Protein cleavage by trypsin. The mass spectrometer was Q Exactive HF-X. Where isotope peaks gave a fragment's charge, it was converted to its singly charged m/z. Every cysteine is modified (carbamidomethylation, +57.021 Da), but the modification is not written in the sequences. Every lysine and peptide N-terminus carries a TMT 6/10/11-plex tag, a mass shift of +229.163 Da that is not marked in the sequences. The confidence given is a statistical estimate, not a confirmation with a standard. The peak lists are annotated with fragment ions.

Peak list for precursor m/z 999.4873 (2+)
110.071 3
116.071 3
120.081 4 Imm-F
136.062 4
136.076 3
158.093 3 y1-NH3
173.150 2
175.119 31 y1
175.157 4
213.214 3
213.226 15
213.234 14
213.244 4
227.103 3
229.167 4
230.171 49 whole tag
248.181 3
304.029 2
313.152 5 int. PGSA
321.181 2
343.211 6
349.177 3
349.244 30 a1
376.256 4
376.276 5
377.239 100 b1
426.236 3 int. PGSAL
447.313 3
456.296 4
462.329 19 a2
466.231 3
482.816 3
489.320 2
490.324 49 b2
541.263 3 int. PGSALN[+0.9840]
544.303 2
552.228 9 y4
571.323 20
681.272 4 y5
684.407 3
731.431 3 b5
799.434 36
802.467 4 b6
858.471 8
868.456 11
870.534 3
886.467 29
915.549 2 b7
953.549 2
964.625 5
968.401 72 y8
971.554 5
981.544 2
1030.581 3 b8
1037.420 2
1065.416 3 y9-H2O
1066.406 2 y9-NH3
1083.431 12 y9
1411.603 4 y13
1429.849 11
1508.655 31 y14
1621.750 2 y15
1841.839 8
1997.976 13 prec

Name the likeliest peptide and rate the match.
FIPGSALN[+0.9840]GMVEMMDR (prob. 99%)

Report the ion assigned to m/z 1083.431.
Peak at m/z 1083.431, assigned y9: the last 9 residues (NGMVEMMDR), charge 1+.

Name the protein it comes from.
Isoleucine--tRNA ligase, mitochondrial (IARS2, Q9NSE4), residues 501 to 516.

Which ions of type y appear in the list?
y1, y4, y5, y8, y9, y13, y14 and y15.

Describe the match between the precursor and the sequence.
Referenced to the computed m/z of 999.4884, the error is -1.1 ppm.